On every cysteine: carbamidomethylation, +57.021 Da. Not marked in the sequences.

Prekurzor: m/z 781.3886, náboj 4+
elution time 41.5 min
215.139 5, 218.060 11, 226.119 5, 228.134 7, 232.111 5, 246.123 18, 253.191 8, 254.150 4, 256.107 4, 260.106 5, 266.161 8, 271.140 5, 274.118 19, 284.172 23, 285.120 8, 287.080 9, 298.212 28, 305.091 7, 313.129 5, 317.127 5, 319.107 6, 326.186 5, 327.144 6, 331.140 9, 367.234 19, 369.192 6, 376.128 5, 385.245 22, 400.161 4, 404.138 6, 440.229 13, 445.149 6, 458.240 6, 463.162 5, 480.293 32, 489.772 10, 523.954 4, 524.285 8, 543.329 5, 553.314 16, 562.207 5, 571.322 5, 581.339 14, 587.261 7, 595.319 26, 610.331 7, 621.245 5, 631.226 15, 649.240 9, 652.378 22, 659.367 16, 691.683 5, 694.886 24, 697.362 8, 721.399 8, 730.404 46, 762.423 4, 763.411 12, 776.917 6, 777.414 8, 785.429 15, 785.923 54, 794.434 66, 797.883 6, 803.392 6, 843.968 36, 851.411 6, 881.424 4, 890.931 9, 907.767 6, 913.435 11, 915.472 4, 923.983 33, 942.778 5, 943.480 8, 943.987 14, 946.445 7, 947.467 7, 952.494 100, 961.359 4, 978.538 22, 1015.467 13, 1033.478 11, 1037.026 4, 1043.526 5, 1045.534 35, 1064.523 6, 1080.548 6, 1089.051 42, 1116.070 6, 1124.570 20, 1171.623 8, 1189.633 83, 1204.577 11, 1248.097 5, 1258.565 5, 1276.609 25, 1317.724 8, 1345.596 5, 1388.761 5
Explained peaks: 284.17 y2 | 480.29 y4 | 581.34 y5 | 652.38 y6 | 978.54 y9 | 489.77 y9 2+ | 1189.63 y11 | 595.32 y11 2+ | 1317.72 y12 | 659.37 y12 2+ | 1388.76 y13 | 694.89 y13 2+ | 730.40 y14 2+ | 794.43 y15 2+ | 843.97 y16 2+ | 923.98 y17 2+ | 952.49 y18 2+ | 1045.53 y19 2+ | 697.36 y19 3+ | 1089.05 y20 2+ | 1124.57 y21 2+ | 1204.58 y22 2+ | 803.39 y22 3+ | 1248.10 y23 2+ | 1276.61 y24 2+ | 851.41 y24 3+ | 913.44 y25 3+ | 298.21 b3 | 385.25 b4 | 571.32 b5 | 946.45 b9 | 1033.48 b10 | 266.16 y2-H2O | 762.42 y7-H2O | 763.41 y7-NH3 | 1171.62 y11-H2O | 721.40 y14-H2O 2+ | 785.43 y15-H2O 2+ | 785.92 y15-NH3 2+ | 915.47 y17-NH3 2+ | 943.48 y18-H2O 2+ | 943.99 y18-NH3 2+ | 1037.03 y19-NH3 2+ | 367.23 b4-H2O | 553.31 b5-H2O | 610.33 b6-H2O | 1015.47 b10-H2O | 1258.57 b12-H2O | 543.33 a5 | 218.06 internal GC | 228.13 internal VQ | 232.11 internal CV-CO | 246.12 internal SW-CO | 256.11 internal SW-H2O | 260.11 internal CV | 271.14 internal QAA | 274.12 internal SW | 287.08 internal GSC-H2O | 305.09 internal GSC | 313.13 internal SWG-H2O | 317.13 internal GCV | 319.11 internal SCA | 331.14 internal SWG | 376.13 internal GSCA | 404.14 internal WGC
Suggested sequence: AIISWGSCASWGCVQAAKPNPTQATPVHK
Est. probability: 99%
Elemental formula: C137H212N40O40S2 | Calculated monoisotopic mass: 3121.5226 Da | Protein: Uptake hydrogenase small subunit (hoxK, P31892) | Position in protein: 151-179 | Measured neutral mass: 3121.525 Da | Order taken from the database: A1-I3, P19-N20, P21-Q23, P26-V27, H28-K29

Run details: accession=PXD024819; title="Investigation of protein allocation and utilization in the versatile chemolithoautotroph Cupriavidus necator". The sample was sourced from Cupriavidus necator H16. Experimental condition: strain: H16 (DSM 428); genome: GCA_000009285.2; material: whole cells; setting: chemostat steady state; medium: minimal medium, ammonium limitation (fructose carbon source); dilution rate: 0.25 per hour. Enzyme used for proteolysis: trypsin. Instrument: Q Exactive HF; fragmentation: HCD.